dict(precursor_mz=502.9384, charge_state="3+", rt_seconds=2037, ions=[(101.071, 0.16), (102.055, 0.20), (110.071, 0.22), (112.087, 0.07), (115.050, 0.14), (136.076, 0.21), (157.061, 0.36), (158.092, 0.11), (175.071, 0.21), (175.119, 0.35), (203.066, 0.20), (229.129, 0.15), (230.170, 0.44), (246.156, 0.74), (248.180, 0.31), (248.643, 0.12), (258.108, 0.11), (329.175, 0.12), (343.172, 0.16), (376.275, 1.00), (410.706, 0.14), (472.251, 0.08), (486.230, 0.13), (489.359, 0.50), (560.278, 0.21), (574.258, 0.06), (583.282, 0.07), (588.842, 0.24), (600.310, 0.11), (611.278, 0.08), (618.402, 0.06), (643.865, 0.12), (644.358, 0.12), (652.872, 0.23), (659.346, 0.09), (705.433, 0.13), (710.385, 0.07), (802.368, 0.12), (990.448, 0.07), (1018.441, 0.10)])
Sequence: SDQSRLDSELK[+229.1629]
Confidence: confident
Mods: a TMT 6/10/11-plex tag on K11; Calculated mass: 1505.7888 Da; Intensity explained: 51%; Cleavages seen: 8 of 10; Protein: Keratin, type II cytoskeletal 1 (KRT1, P04264); Protein's organism: Homo sapiens; Neutral mass: 1505.793 Da
Explained peaks: [(376.28, "y1"), (489.36, "y2"), (618.40, "y3"), (705.43, "y4"), (588.84, "y8(2+)"), (652.87, "y9(2+)"), (710.39, "y10(2+)"), (203.07, "b2"), (574.26, "b5"), (802.37, "b7"), (1018.44, "b9"), (643.87, "y9-18(2+)"), (644.36, "y9-17(2+)"), (175.07, "a2"), (990.45, "a9"), (472.25, "int. SRLD"), (101.07, "immonium Q"), (102.06, "immonium E"), (112.09, "immonium R-17"), (230.17, "tag ion")]

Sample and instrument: Sample: Plasmodium falciparum. The study characterises the rhoptry protein ARO and its interacting protein AIP in Plasmodium falciparum and their role in red blood cell invasion. Proximity biotinylation (DiQ-BioID) was used: parasites expressing PfAIP-2xFKBP-GFP and a mCherry-FRB-BirA* ligase were split into rapalog-treated and untreated cultures, biotinylated proteins were enriched and compared by TMT labelling. Sample conditions: material: schizont-infected erythrocytes; genotype: PfAIP-2xFKBP-GFP with mCherry-FRB-BirA* ligase; extract: streptavidin enrichment of biotinylated proteins; method: TMT labelling, nanoLC-MS/MS Q Exactive Plus, positive DDA; mixed samples: rapalog-treated and untreated. The protein sample was treated with trypsin for digestion.